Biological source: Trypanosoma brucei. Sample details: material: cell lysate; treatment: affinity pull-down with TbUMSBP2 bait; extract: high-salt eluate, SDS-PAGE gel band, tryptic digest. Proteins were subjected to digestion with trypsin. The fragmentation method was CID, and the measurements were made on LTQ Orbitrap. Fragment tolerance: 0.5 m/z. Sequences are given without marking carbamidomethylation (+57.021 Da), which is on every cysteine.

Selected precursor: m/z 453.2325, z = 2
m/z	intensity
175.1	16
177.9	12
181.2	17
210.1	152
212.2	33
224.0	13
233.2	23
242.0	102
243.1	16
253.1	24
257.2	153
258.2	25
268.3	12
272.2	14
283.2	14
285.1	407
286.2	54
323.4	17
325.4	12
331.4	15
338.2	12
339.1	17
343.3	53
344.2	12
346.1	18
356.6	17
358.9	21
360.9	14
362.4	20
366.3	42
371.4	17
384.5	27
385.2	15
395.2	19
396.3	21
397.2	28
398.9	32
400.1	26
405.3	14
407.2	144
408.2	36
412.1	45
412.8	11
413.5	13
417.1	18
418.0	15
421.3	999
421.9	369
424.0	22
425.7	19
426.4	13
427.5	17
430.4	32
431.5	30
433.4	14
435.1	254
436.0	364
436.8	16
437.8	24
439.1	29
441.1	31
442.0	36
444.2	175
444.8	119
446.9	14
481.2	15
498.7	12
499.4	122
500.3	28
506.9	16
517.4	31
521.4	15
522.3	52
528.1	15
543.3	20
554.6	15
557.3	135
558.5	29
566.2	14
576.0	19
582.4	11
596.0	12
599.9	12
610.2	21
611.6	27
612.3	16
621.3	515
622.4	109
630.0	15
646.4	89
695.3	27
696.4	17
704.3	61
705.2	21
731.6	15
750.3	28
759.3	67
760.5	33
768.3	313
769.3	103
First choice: HFVDM(+15.99)LK (confident)
Modified residues: oxidation on M5
Formula: C41H64N10O11S
Monoisotopic mass: 904.4477 Da
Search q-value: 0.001
Protein's organism: Trypanosoma brucei
Peak identities: y5 = 621.3, b2 = 285.1, y6 = 768.3, p-H2O²⁺ = 444.2, a2 = 257.2, y3 = 407.2, b4 = 499.4, y5 isotope = 622.4, y6 isotope = 769.3, b5 = 646.4, b6 = 759.3, y4 = 522.3, b3-H2O = 366.3, y3 isotope = 408.2, b6 isotope = 760.5, b4 isotope = 500.3, y6-H2O = 750.3